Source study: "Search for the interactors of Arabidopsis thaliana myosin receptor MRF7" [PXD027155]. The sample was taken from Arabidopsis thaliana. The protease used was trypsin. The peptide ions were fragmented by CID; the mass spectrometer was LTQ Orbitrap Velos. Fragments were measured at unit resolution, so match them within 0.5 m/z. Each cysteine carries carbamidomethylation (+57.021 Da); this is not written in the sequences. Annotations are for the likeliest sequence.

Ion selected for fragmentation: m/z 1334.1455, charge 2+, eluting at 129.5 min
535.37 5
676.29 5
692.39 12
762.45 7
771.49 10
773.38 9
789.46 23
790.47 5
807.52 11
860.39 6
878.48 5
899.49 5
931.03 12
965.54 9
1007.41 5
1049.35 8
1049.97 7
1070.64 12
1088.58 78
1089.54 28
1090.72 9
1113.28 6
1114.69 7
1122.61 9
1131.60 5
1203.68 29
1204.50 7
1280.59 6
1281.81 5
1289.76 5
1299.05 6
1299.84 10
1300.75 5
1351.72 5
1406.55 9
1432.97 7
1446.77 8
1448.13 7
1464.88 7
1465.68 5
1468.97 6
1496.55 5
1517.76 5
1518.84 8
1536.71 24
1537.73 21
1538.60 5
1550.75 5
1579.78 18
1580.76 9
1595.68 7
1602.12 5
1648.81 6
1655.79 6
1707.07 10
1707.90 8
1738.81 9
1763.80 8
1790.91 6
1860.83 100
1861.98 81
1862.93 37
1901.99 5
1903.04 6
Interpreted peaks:
- y9, 878.48
- y11 +PL, 1088.58
- y12 +D, 1203.68
- y14 +WF, 1536.71
- y16 +GL, 1707.07
- y17 +G, 1763.80
- y18 +P, 1860.83
- y18^2, 931.03
- b8, 807.52
- b12, 1131.60
- b14 +WF, 1464.88
- b15 +D, 1579.78
- y9-18, 860.39
- y11-18, 1070.64
- y14-18, 1518.84
- b8-18, 789.46
- b13-18, 1299.84
- b14-18, 1446.77
- a13, 1289.76
- a16, 1648.81
- b8-18+i, 790.47
- y11+i, 1089.54
- y12+i, 1204.50
- b13-18+i, 1300.75
- y14+i, 1537.73
- b15+i, 1580.76
- y16+i, 1707.90
- y18+i, 1861.98
Suggested sequence: LTGTDVGYPGGLWFDPLGW[Dioxidation]GSGSPAK
P(correct): 0.35